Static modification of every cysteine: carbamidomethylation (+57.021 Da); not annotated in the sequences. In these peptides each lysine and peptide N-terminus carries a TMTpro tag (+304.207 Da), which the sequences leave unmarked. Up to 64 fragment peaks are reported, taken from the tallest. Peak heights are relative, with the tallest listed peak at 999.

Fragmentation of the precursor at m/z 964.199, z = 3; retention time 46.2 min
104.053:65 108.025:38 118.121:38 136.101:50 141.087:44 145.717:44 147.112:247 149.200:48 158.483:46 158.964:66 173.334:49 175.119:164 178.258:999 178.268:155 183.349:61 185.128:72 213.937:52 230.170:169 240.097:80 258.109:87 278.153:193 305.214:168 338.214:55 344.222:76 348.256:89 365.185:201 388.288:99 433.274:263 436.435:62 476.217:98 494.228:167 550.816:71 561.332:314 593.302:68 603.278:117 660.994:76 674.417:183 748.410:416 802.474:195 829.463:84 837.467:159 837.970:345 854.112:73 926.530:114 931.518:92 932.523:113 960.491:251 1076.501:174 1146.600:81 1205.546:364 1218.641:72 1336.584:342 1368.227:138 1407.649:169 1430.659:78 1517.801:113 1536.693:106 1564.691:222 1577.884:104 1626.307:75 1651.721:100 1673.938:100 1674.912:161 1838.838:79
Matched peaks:
y(6)+ 748.410
b(2)+ 561.332
b(1)+ 433.274
y(8)+ 960.491
b(4)+ 802.474
b(3)+ 674.417
whole tag 305.214
y(1)+ 175.119
y(12)++ 837.467
PPSKPD internal 926.530
y(12)+ 1673.938
b(5)+ 931.518
b(7)+ 1146.600
Candidate peptides:
- QQLQEQSAPPSKPDGQLQFR: 99%
Elemental formula: C114[13C]14H206N32[15N]4O39
Explained intensity: 27%
Backbone bonds with an ion: 10 of 19
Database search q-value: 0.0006
Taxon: Mus musculus
Observed mass: 2889.575 Da
Residues the ladder does not order: Q6-S7, P9-K12, P13-D14, G15-F19

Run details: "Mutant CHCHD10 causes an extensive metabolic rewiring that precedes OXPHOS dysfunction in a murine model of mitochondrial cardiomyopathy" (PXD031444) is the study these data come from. The material is from Mus musculus. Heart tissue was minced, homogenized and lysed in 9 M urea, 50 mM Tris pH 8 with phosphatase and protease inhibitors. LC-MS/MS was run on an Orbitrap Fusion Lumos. Sample details: material: heart. Protease for the digest: trypsin. Precursors were fragmented using HCD; instrument: Orbitrap Fusion Lumos.